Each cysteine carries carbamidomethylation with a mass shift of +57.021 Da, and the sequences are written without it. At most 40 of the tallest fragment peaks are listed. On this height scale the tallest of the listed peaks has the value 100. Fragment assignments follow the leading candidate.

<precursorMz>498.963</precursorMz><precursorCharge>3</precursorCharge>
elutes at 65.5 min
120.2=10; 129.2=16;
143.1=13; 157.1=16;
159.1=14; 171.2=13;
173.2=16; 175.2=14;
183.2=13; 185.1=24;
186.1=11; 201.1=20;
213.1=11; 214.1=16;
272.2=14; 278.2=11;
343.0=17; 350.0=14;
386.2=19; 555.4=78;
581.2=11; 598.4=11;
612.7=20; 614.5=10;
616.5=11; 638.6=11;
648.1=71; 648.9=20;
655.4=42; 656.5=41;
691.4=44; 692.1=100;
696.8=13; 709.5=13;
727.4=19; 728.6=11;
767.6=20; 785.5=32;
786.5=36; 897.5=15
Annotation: y1 +R at 175.2 | y3 +NP at 386.2 | y5 +VL at 598.4 | y6 +G at 655.4 | y12²⁺ at 648.1 | y13²⁺ +S at 691.4 | b2 +LS at 201.1 | b7 at 727.4 | b9 +LG at 897.5 | b11²⁺ +VL at 555.4 | y1-H2O at 157.1 | b2-H2O at 183.2 | a2 at 173.2 | y2 or b3 at 272.2 | y11²⁺ or b12²⁺ at 612.7 | b7 iso1 at 728.6
Possible sequences:
* LSALRDALGVLNPR	99%
Share of listed intensity explained: 46% | Bonds covered: 7 of 13 | Protein: RNA polymerase sigma factor RpoH (rpoH, A0A1S1NZY0) | Neutral mass: 1493.867 Da | Order taken from the database: A3-A7, V10-L11, N12-P13

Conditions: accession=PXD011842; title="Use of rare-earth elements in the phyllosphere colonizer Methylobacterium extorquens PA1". Derived from Methylorubrum extorquens PA1. Digestion protease: trypsin. Mass spectrometer Orbitrap Fusion, fragmentation HCD. Fragment masses are of low resolution, good to about 0.5 m/z.